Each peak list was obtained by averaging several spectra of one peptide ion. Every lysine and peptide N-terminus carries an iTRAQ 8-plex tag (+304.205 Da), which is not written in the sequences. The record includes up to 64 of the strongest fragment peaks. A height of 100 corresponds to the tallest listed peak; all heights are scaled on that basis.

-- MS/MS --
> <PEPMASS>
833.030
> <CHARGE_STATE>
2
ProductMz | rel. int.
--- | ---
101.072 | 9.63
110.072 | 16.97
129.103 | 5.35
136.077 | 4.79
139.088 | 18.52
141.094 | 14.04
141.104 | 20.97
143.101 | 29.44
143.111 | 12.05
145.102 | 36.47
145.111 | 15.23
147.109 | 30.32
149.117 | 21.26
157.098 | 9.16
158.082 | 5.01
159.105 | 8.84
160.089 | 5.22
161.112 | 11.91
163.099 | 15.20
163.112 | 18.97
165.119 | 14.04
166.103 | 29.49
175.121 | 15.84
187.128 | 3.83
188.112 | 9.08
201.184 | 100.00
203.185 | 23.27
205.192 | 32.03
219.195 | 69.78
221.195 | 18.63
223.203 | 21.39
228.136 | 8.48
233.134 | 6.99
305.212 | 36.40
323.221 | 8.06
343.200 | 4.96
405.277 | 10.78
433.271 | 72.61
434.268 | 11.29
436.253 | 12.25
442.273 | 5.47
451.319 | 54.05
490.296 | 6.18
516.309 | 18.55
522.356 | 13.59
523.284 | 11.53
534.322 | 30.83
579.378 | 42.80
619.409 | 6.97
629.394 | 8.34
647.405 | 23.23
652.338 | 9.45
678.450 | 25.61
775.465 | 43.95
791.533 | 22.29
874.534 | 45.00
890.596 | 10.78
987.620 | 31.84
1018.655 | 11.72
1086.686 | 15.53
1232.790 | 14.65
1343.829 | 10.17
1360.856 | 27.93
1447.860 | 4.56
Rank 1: QTIQVIVGAK
Est. probability: 99%
PTMs: only the fixed ones
Bonds covered: 9 of 9
Source protein: PTS system N-acetylglucosamine-specific EIICBA component (nagE, P09323)
Residues: 445-454
Taxon: Escherichia coli
Matched peaks: 433.271 [b1] | 451.319 [y1] | 874.534 [b5] | 775.465 [b4] | 579.378 [y3] | 305.212 [intact tag] | 987.620 [b6] | 534.322 [b2] | 678.450 [y4] | 647.405 [b3] | 791.533 [y5] | 516.309 [b2-H2O] | 1086.686 [b7] | 1232.790 [y9] | 522.356 [y2] | 1018.655 [y7] | 434.268 [b1 isotope] | 890.596 [y6] | 405.277 [a1] | 101.072 [immonium Q] | 228.136 [internal VGA] | 629.394 [b3-H2O] | 619.409 [a3] | 442.273 [internal TIQV] | 343.200 [internal TIQ]

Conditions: Sample origin: Escherichia coli. The data were collected using HCD fragmentation.